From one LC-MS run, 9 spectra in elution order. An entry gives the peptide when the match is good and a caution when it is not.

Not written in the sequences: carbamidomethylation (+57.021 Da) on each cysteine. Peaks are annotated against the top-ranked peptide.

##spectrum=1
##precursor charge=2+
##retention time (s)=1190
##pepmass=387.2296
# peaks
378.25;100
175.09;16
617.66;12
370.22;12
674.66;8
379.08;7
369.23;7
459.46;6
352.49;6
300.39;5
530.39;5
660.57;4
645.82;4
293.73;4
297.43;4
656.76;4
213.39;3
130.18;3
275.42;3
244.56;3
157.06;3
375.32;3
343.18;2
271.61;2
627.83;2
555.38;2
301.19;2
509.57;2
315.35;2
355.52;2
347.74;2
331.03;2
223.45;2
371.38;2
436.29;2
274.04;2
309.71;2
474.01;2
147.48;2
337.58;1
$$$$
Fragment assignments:
378.25	precursor-18^2+
617.66	y6
674.66	y7
459.46	y4
297.43	b4-18
244.56	b3
Top hit: VGSAAQIK
Chance of being right: 0.35
Lower-ranked matches: VGSAAQLK - 0.35

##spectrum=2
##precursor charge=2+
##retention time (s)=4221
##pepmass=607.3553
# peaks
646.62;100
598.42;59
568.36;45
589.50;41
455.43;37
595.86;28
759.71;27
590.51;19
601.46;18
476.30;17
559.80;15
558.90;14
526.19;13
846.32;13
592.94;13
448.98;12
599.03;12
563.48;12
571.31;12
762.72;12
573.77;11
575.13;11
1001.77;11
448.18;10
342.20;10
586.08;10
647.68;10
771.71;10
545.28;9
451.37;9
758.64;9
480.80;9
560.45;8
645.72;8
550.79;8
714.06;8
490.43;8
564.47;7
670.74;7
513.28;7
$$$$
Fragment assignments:
646.62	y6
598.42	precursor-18^2+
568.36	b5
589.50	y5
455.43	b4
759.71	y7
590.51	y5 M+1
476.30	y4
647.68	y6 M+1
Top hit: IRNALGLSQNK
Chance of being right: 0.99

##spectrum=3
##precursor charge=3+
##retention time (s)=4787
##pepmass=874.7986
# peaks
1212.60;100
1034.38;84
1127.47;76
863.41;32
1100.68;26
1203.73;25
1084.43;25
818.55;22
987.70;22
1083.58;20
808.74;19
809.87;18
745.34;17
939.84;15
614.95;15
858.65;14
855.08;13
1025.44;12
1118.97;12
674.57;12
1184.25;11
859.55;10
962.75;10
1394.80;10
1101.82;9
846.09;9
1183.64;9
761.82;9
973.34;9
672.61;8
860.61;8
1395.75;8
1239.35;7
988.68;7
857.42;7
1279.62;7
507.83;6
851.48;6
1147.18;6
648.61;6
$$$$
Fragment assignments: no ion series assigned
Top hit: no reliable match

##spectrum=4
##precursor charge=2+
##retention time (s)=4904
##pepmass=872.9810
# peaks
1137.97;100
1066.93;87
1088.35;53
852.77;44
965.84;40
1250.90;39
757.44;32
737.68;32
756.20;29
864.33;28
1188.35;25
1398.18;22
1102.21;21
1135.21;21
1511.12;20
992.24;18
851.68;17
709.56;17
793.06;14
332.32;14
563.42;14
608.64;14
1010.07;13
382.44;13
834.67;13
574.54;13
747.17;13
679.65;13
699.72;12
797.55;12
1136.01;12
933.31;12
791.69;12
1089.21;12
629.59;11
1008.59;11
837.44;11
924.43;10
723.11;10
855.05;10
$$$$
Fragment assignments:
1137.97	y10
1066.93	y9
852.77	y7
965.84	y8
1250.90	y11
737.68	y6
756.20	y13^2+
864.33	precursor-18^2+
1398.18	y12
1511.12	y13
608.64	b5
834.67	y7-18
747.17	y13-18^2+
679.65	b6
699.72	y12^2+
Top hit: YALFLATLDSEFVKK
Chance of being right: 0.99

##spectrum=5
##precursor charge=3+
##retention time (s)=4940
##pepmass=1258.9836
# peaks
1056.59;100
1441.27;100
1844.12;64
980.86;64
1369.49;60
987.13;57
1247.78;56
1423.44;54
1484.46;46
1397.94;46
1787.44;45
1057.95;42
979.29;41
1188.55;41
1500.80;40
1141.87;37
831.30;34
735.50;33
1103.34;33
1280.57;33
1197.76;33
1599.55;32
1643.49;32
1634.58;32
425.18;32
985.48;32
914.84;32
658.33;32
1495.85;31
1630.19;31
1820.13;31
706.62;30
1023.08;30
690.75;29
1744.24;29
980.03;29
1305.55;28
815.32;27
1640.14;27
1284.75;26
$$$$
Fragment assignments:
1056.59	y10
985.48	y9
914.84	y8
706.62	y13^2+
690.75	y20^3+ or b14^2+
Top hit: GGYTISDDSSGNKPDVILIGTGSELEIAAQAAEVLRK
Chance of being right: 0.60

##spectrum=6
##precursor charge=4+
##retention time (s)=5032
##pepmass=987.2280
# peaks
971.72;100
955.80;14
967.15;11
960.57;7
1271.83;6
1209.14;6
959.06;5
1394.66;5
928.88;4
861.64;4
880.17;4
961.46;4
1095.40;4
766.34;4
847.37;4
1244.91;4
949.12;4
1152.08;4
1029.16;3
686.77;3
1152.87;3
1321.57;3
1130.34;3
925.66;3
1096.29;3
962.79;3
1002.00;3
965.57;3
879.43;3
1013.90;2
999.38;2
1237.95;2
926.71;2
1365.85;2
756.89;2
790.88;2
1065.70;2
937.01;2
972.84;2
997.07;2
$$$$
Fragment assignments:
1130.34	y20^2+
925.66	y7
1365.85	b25^2+
Top hit: DATSEAIRDWVTNVETTHYILGSVAGPHPYPM[+15.9949]M[+15.9949]VR
Chance of being right: 0.90

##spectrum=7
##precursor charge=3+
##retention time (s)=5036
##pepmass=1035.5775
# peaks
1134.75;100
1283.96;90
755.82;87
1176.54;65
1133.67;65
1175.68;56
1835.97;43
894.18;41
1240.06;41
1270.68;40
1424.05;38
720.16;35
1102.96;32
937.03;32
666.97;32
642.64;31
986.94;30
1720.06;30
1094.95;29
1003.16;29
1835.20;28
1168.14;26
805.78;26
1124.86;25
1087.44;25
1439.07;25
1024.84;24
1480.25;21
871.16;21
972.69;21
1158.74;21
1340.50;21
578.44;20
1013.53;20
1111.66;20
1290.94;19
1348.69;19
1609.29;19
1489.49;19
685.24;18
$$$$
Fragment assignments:
755.82	b14^2+
1133.67	y10
1175.68	y21^2+
1240.06	y22^2+
1270.68	y11
720.16	b13^2+
986.94	b18^2+ or b27^3+
1720.06	y16-18
1835.20	b17
1480.25	b27^2+
1013.53	b9
Top hit: VVVELSKEELIQAAVLLHPSFVNVDDIK
Chance of being right: 0.90

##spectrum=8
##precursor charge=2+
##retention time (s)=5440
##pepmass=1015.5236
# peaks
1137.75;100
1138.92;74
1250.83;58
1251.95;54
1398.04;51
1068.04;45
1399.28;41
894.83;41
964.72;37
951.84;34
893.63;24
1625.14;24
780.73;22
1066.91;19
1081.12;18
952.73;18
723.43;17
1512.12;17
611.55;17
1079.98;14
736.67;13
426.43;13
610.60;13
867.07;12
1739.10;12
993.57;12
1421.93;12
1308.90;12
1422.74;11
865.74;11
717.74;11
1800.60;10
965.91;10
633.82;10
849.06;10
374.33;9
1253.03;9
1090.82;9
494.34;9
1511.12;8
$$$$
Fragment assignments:
1137.75	y10
1138.92	y10 M+1
1250.83	y11
1251.95	y11 M+1
1398.04	y12
964.72	b8
951.84	y8
893.63	b7
780.73	b6
1066.91	y9
952.73	y8 M+1
723.43	y6
1079.98	b9
610.60	y5
1739.10	y15
865.74	a7
965.91	b8 M+1
633.82	b5
1511.12	y13
Top hit: KYDILFIADEVICAFGR
Chance of being right: 0.99

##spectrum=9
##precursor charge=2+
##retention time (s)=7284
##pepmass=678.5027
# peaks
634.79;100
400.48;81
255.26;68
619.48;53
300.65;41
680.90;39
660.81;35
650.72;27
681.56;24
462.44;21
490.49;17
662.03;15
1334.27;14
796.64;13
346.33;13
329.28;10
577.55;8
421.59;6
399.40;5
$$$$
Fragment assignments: no ion series assigned
Top hit: no reliable match

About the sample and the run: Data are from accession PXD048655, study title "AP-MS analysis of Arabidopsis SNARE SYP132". Species: Arabidopsis thaliana. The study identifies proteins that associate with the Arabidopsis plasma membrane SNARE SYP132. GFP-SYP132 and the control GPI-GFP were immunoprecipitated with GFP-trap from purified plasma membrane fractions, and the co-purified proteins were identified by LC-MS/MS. Conditions of this sample: material: plasma membrane fraction, GFP-trap co-immunoprecipitate. Protein digestion was performed with trypsin. Spectra were recorded on LTQ Orbitrap Elite using CID fragmentation. MS2 resolution: low (0.5 m/z tolerance).